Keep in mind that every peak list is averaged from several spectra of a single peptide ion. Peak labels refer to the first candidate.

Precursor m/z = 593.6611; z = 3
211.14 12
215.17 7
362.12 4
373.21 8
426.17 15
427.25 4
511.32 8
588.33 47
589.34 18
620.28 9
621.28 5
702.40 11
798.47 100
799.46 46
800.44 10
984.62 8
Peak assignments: 373.21 is y3; 588.33 is y6; 589.34 is y6 isotope; 620.28 is a6; 798.47 is y8; 799.46 is y8 isotope; 984.62 is y10
Best candidate: YEGGQIFSVPLGGTILK
Match probability: 0.90
Could also be: none
Calculated mass: 1777.9614 Da
Intensity explained: 76%
Backbone bonds with an ion: 4 of 16
Stretches of unproven order: Y1-F7, S8-V9, P10-L11, G12-T14, I15-K17

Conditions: Source species: Zea mays. The data were collected using HCD fragmentation. MS2 resolution: low (0.5 m/z tolerance).